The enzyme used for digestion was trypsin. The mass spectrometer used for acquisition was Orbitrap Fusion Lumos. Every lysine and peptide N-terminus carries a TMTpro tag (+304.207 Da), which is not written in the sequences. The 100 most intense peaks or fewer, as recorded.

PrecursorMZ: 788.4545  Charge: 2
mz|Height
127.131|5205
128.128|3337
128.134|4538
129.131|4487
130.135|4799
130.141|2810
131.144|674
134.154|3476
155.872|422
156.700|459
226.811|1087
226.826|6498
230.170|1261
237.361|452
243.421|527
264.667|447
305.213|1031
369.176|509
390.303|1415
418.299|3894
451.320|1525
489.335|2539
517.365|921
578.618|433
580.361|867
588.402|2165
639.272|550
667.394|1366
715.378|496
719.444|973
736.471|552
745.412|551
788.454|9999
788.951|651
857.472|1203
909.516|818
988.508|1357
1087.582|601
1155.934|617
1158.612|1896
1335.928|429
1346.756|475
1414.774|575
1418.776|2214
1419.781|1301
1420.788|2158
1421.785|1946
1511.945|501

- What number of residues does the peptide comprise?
  Number of residues: 8.

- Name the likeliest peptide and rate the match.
  1. IAVMW(kyn)SEK (90%)

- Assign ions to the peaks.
  - y1, 451.320
- y2, 580.361
- y3, 667.394
- y4, 857.472
- y5, 988.508
- y6, 1087.582
- y7, 1158.612
- b1, 418.299
- b2, 489.335
- b3, 588.402
- b4, 719.444
- b5, 909.516
- a1, 390.303
- precursor 2+, 788.454
- cleaved tag, 305.213
- reporter, 127.131
- reporter, 128.128
- reporter, 128.134
- reporter, 129.131
- reporter, 130.135
- reporter, 130.141
- reporter, 131.144
- reporter, 134.154
- precursor 2+ 13C, 788.951

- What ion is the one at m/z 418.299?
  It is b1 at m/z 418.299: the first residue (I), charge 1+.

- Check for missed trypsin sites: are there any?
  There are none.

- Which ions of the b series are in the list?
  b1, b2, b3, b4 and b5.